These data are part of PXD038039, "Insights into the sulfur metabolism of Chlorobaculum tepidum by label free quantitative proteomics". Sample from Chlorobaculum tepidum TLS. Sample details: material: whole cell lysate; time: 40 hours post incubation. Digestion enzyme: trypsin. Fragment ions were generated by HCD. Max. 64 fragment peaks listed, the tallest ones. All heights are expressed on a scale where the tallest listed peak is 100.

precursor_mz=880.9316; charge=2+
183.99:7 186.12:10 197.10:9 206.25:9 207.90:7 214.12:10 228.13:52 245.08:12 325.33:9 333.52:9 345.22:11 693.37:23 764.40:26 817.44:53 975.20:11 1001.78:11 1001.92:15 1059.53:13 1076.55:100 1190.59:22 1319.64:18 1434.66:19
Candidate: LNVDENPNTAGQYGIR
Confidence: 0.99
Other possibilities: none close
Modifications: none; Calculated mass: 1759.8489 Da; Precursor mass error: -0.2 ppm; Backbone bonds with an ion: 8 of 15; Protein: Thioredoxin 2 (trx2, Q8KE49); Taxon: Chlorobaculum tepidum; Measured neutral mass: 1759.849 Da; Residues the ladder does not order: L1-N2, P7-T9, G11-Y13, G14-R16
Peak labels:
mz,ion
1076.55,y10
228.13,b2
764.40,y7
693.37,y6
1190.59,y11
1434.66,y13
1319.64,y12
1059.53,y10-NH3
245.08,int(DE)
345.22,y3
186.12,int(NV-CO)
214.12,int(NV)